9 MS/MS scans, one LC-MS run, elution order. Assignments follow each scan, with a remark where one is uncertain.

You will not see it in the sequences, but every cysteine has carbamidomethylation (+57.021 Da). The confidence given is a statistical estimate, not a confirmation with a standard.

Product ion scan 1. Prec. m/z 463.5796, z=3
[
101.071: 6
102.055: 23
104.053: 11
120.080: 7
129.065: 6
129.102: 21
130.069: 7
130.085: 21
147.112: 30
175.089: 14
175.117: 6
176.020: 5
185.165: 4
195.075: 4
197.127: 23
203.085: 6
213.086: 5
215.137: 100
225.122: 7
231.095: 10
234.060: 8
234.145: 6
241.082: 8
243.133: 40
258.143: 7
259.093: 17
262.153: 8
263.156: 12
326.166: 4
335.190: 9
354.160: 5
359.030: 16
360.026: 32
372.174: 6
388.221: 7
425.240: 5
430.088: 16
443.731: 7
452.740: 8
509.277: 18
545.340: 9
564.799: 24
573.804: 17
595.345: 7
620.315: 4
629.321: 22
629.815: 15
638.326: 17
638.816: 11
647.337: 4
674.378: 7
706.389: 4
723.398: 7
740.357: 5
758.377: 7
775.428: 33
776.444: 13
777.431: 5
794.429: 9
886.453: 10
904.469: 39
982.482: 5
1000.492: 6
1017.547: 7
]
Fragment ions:
mz,ion
147.112,y1 +K
545.340,y4 +RLE
674.378,y5 +E
775.428,y6 +T
388.221,y6(2+)
904.469,y7 +E
452.740,y7(2+)
1017.547,y8 +I
509.277,y8(2+)
573.804,y9(2+) +E
638.326,y10(2+) +E
243.133,b2 +LE
372.174,b3 +E
1000.492,b8
129.102,y1-18
130.085,y1-17
258.143,y2-18
130.069,y2-17(2+)
886.453,y7-18
443.731,y7-18(2+)
564.799,y9-18(2+)
629.321,y10-18(2+)
629.815,y10-17(2+)
225.122,b2-18
354.160,b3-18
982.482,b8-18
215.137,a2
213.086,ET-18 internal
231.095,ET internal
241.082,EE-18 internal
259.093,EE internal
102.055,Imm-E
Possible identities:
1) LEEIETERLEK [0.99]
Calculated mass: 1387.7195 Da; Share of listed intensity explained: 66%; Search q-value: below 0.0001; Order taken from the database: L9-E10

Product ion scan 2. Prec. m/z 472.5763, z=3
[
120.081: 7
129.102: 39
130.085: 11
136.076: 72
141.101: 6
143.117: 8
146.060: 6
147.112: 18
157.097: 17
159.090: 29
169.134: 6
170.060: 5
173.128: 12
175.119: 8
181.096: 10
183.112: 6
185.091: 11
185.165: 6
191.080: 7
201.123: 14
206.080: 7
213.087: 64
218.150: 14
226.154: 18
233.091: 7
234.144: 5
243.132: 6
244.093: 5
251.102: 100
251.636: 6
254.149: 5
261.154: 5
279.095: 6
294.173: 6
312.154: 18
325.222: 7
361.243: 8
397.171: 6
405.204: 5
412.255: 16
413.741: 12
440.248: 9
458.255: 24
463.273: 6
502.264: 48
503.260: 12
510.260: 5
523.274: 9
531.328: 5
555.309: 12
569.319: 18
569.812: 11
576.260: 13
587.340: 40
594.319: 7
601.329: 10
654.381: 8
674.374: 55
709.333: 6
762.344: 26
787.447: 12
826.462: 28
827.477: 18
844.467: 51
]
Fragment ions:
mz,ion
147.112,y1 +K
234.144,y2 +S
405.204,y4 +GN
502.264,y5 +P
251.636,y5(2+)
601.329,y6 +V
826.462,y8 +PK
413.741,y8(2+)
463.273,y9(2+) +V
569.319,y11(2+) +PD
279.095,b2 +DY
129.102,y1-18
130.085,y1-17
251.102,a2
254.149,VPG internal
312.154,PDV internal
325.222,VPK internal
440.248,DVPK internal
136.076,Imm-Y
Possible identities:
1) DYPDVPKVPGNSK [0.98]
Calculated mass: 1414.7092 Da; Share of listed intensity explained: 40%; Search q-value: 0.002; Order taken from the database: D1-Y2, P3-D4, P6-K7, G10-N11

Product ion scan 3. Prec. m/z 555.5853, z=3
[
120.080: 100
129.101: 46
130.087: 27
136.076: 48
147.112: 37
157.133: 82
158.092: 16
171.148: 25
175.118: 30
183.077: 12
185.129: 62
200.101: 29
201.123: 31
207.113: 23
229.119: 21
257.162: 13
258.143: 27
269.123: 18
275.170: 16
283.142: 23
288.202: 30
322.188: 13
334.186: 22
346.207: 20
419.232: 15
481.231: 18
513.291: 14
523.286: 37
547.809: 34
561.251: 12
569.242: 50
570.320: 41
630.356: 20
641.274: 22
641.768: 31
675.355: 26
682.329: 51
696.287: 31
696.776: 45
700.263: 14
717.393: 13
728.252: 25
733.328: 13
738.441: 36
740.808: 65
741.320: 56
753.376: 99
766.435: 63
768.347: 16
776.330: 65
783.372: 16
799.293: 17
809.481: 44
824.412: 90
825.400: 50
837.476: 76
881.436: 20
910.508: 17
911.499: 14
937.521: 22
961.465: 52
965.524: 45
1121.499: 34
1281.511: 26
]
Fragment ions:
mz,ion
175.118,y1 +R
322.188,y2 +F
569.242,y4 +SC
682.329,y5 +L
753.376,y6 +A
824.412,y7 +A
961.465,y8 +H
481.231,y8(2+)
1121.499,y9 +C
561.251,y9(2+)
1281.511,y10 +C
641.274,y10(2+)
740.808,y12(2+) +AQ
776.330,y13(2+) +A
185.129,b2 +IA
158.092,y1-17
696.287,y11-18(2+)
696.776,y11-17(2+)
157.133,a2
200.101,AQ internal
201.123,LS internal
120.080,Imm-F
Possible identities:
1) IAAQCCHAALSCFR [0.99]
Calculated mass: 1663.7381 Da; Share of listed intensity explained: 46%; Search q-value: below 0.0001; Order taken from the database: A3-Q4, S11-C12

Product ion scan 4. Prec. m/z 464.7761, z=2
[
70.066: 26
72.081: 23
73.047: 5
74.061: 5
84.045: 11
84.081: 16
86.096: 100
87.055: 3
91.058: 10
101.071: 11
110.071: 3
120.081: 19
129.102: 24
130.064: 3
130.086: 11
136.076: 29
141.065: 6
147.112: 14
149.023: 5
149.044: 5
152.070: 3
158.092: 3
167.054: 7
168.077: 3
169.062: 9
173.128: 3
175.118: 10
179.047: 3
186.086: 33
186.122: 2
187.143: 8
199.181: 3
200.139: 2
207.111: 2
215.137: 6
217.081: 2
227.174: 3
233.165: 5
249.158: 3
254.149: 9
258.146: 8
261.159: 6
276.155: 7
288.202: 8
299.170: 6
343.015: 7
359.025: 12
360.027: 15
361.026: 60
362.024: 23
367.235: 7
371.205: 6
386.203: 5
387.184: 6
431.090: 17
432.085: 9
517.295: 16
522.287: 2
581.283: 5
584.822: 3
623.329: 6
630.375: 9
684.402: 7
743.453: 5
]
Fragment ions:
mz,ion
147.112,y1 +K
276.155,y2 +E
517.295,y4 +LQ
630.375,y5 +L
743.453,y6 +L
186.086,b2 +AN
299.170,b3 +L
129.102,y1-18
130.086,y1-17
258.146,y2-18
386.203,y3-18
387.184,y3-17
168.077,b2-18
169.062,b2-17
158.092,a2
84.045,Imm-E-18
84.081,Imm-K-17
86.096,Imm-L/I
87.055,Imm-N
101.071,Imm-Q
Possible identities:
1) ANLLLQEK [0.99]
Calculated mass: 927.5389 Da; Share of listed intensity explained: 43%; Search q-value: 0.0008; Order taken from the database: A1-N2, L5-Q6

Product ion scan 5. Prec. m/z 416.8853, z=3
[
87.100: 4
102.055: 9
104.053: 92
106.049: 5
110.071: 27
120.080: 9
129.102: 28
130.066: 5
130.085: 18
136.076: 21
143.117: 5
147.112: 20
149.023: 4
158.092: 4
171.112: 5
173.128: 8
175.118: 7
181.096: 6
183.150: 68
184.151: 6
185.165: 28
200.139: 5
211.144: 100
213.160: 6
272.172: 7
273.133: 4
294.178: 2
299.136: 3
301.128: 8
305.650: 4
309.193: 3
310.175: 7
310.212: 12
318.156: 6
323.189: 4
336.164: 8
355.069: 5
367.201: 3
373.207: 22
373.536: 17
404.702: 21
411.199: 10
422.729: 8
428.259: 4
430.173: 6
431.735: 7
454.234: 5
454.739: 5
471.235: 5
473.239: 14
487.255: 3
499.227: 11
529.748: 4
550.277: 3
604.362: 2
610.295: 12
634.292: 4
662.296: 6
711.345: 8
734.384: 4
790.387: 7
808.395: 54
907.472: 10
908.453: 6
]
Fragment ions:
mz,ion
147.112,y1 +K
310.175,y2 +Y
473.239,y3 +Y
610.295,y4 +H
305.650,y4(2+)
711.345,y5 +T
808.395,y6 +P
404.702,y6(2+)
907.472,y7 +V
454.234,y7(2+)
373.207,y9(3+) +PL
129.102,y1-18
130.085,y1-17
790.387,y6-18
310.212,PLV internal
318.156,PTH-18 internal
336.164,PTH internal
499.227,PTHY internal
662.296,PTHYY internal
104.053,Imm-M
110.071,Imm-H
136.076,Imm-Y
454.739,y7(2+) isotope
Possible identities:
1) MPLVPTHYYK [0.99]
Calculated mass: 1247.6373 Da; Share of listed intensity explained: 51%; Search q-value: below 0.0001; Order taken from the database: P2-L3

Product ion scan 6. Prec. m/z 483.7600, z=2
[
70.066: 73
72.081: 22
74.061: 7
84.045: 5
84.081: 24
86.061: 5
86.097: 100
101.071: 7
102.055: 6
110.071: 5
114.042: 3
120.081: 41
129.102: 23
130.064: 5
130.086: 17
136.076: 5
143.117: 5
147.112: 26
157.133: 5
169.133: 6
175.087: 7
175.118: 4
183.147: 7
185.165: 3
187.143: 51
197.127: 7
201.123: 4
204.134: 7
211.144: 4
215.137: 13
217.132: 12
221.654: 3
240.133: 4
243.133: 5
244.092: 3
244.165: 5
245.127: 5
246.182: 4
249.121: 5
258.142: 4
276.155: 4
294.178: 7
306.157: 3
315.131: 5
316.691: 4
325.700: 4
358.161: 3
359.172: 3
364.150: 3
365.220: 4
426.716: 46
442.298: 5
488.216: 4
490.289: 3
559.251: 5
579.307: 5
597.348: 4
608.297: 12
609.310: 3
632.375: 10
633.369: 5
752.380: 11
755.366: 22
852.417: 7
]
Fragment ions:
mz,ion
147.112,y1 +K
276.155,y2 +E
490.289,y4 +TL
752.380,y6 +FD
215.137,b2 +TL
129.102,y1-18
130.086,y1-17
258.142,y2-18
197.127,b2-18
74.061,a1
187.143,a2
364.150,FDT internal
84.045,Imm-E-18
84.081,Imm-K-17
86.097,Imm-L/I
102.055,Imm-E
120.081,Imm-F
Possible identities:
1) TLFDTLEK [0.98]
Calculated mass: 965.5070 Da; Share of listed intensity explained: 47%; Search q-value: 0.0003; Order taken from the database: T1-L2, F3-D4, T5-L6

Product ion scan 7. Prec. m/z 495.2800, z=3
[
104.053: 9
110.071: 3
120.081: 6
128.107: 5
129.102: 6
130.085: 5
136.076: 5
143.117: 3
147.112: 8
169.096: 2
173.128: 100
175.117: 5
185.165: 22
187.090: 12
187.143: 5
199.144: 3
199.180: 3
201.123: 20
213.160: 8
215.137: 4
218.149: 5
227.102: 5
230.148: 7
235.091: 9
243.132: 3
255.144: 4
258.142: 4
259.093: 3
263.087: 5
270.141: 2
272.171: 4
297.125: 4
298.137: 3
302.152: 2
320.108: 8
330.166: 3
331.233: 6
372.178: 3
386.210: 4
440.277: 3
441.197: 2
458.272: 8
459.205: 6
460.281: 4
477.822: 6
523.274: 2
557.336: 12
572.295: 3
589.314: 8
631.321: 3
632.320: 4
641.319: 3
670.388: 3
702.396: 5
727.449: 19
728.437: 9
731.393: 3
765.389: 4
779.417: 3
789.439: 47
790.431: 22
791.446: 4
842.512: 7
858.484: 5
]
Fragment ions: no ion series assigned
Possible identities: none found

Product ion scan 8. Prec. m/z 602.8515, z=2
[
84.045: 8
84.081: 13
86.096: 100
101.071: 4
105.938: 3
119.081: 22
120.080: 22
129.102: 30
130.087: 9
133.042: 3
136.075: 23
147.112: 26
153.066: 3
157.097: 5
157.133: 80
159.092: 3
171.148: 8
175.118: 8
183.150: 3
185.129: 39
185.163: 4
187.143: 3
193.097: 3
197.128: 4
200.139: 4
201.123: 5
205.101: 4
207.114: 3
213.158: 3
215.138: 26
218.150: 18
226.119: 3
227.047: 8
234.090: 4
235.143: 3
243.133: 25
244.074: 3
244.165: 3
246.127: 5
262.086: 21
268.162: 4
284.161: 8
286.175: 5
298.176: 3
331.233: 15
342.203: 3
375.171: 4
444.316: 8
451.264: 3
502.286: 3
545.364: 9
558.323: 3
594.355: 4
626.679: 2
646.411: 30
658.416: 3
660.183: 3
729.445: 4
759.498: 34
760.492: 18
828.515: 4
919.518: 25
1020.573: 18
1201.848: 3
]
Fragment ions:
mz,ion
147.112,y1 +K
218.150,y2 +A
331.233,y3 +L
444.316,y4 +I
545.364,y5 +T
646.411,y6 +T
759.498,y7 +L
919.518,y8 +C
1020.573,y9 +T
185.129,b2 +AL
286.175,b3 +T
129.102,y1-18
130.087,y1-17
200.139,y2-18
201.123,y2-17
451.264,y8-18(2+)
558.323,y10-18(2+)
268.162,b3-18
157.133,a2
187.143,LT-28 internal
197.128,LT-18 internal
215.138,LT internal
234.090,TC-28 internal
244.074,TC-18 internal
262.086,TC internal
375.171,LTC internal
84.081,Imm-K-17
86.096,Imm-L/I
133.042,Imm-C(cam)
Possible identities:
1) ALTCLTTILAK [0.99]
Calculated mass: 1203.6897 Da; Share of listed intensity explained: 70%; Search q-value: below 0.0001; Order taken from the database: A1-L2

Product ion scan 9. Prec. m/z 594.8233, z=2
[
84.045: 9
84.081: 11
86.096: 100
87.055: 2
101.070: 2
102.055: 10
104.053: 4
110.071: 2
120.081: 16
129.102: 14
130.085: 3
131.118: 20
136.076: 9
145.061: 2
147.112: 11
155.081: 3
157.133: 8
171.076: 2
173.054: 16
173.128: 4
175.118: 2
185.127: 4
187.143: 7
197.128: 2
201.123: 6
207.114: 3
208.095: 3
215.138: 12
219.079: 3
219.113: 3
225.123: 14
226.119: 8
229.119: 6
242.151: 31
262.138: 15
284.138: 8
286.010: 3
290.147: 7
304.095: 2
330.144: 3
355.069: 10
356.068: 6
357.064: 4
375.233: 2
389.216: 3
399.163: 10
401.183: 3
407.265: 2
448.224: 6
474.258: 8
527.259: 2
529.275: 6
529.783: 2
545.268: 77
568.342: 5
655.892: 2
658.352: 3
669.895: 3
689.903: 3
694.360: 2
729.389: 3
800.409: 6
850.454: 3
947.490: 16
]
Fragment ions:
mz,ion
147.112,y1 +K
262.138,y2 +D
545.268,y4 +PW
658.352,y5 +I
729.389,y6 +A
947.490,y8 +FA
242.151,b2 +IQ
389.216,b3 +F
129.102,y1-18
130.085,y1-17
527.259,y4-18
529.275,y9-18(2+)
225.123,b2-17
157.133,AI-28 internal
185.127,AI internal
219.113,FA internal
284.138,PW internal
290.147,FAA internal
399.163,PWD internal
84.045,Imm-Q-17
84.081,Imm-K-17
86.096,Imm-L/I
101.070,Imm-Q
120.081,Imm-F
Possible identities:
1) IQFAAIPWDK [0.99]
Calculated mass: 1187.6339 Da; Share of listed intensity explained: 65%; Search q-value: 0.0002; Order taken from the database: I1-Q2, P7-W8

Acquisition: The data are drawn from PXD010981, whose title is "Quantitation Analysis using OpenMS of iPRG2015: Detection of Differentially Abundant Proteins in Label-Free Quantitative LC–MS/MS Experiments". Species: Saccharomyces cerevisiae. The sample: strain: S288c (ATCC 204508); material: tryptic digest of whole cells with spiked-in protein digests; spike-in mixture: sample 1. The peptides come from proteins digested with trypsin. Run on Q Exactive, fragmented with HCD.